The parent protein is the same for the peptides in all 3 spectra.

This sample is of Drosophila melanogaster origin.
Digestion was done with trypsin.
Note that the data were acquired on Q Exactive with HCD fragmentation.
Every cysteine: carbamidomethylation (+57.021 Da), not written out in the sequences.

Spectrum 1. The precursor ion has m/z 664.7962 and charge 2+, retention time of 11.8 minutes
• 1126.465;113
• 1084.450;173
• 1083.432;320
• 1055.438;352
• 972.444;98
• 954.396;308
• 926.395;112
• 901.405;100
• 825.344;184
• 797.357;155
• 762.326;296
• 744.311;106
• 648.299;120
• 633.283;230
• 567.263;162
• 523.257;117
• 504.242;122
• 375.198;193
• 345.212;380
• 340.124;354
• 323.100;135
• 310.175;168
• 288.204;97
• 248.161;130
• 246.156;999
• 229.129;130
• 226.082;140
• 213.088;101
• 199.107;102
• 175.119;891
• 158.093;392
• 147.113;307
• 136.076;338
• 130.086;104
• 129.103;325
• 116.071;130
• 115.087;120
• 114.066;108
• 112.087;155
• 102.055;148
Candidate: [Gln->pyro-Glu]-QNNAREEEEAR
P(correct): 0.99
Peak labels:
ion	m/z
imm(E)	102.055
imm(R-NH3)	112.087
y1-NH3	158.093
y1	175.119
b2	226.082
y2-NH3	229.129
y2	246.156
b3-NH3	323.100
b3	340.124
y3	375.198
y4	504.242
b5	567.263
y5	633.283
y6-H2O	744.311
y6	762.326
a7	797.357
b7	825.344
y7-NH3	901.405
a8	926.395
b8	954.396
y8-NH3	972.444
a9	1055.438
b9	1083.432

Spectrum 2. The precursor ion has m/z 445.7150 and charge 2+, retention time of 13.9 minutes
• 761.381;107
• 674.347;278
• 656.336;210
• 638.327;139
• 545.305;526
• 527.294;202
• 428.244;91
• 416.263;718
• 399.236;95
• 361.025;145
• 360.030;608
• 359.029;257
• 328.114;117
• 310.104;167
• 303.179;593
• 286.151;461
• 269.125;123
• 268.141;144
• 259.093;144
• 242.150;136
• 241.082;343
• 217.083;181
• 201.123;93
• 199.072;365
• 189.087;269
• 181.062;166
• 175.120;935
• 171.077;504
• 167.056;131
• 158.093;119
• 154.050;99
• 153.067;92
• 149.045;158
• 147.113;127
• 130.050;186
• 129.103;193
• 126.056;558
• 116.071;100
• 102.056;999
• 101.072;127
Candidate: ESEELQR
P(correct): 0.99
Peak labels:
ion	m/z
imm(Q)	101.072
a1	102.056
y1-NH3	158.093
y1	175.120
a2	189.087
b2-H2O	199.072
b2	217.083
EE-H2O internal	241.082
LQ internal	242.150
EE internal	259.093
y2-NH3	286.151
y2	303.179
b3-H2O	328.114
y3-NH3	399.236
y3	416.263
y4-H2O	527.294
y4	545.305
y5-H2O	656.336
y5	674.347
y6	761.381

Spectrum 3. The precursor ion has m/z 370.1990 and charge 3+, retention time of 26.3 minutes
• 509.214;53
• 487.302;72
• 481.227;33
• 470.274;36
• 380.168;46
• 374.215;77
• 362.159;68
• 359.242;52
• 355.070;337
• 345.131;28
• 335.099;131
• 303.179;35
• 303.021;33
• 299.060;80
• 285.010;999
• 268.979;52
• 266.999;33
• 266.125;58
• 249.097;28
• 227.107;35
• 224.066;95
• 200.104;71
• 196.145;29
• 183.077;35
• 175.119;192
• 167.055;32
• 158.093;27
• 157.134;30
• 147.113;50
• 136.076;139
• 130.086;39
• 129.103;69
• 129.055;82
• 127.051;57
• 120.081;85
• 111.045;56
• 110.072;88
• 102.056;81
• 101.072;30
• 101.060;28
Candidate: HQNEIQAIR
P(correct): 0.99
Peak labels:
ion	m/z
imm(Q)	101.072
imm(E)	102.056
imm(H)	110.072
y1-NH3	158.093
y1	175.119
b2-NH3	249.097
b2	266.125
y3	359.242
b3-H2O	362.159
b3	380.168
y4-NH3	470.274
y4	487.302
b4	509.214

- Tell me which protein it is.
  Eukaryotic translation initiation factor 3 subunit A (eIF3a, Q9VN25).

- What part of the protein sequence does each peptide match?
  QNNAREEEEAR (588-598), HQNEIQAIR (627-635), ESEELQR (676-682).

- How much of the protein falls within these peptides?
  27 out of 1140 residues (2%).